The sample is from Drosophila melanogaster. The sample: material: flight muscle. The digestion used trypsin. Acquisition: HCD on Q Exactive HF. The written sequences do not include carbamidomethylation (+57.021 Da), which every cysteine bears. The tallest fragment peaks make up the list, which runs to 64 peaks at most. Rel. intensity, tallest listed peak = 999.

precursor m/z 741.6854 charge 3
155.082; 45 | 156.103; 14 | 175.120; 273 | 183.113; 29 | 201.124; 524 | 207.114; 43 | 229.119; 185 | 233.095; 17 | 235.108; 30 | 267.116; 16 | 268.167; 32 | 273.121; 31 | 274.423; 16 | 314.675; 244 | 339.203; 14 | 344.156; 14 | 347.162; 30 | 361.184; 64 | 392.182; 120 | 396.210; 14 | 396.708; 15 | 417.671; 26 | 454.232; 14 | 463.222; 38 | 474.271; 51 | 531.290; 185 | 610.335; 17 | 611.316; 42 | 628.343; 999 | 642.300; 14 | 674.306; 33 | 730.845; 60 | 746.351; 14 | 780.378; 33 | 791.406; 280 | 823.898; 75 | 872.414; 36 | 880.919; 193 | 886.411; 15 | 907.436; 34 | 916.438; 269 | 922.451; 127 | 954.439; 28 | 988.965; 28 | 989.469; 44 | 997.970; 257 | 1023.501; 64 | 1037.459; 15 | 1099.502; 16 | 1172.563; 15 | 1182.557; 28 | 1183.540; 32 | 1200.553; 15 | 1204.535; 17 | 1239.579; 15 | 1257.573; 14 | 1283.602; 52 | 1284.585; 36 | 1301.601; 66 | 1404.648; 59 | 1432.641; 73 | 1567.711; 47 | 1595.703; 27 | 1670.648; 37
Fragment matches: -
Rank 1: unassigned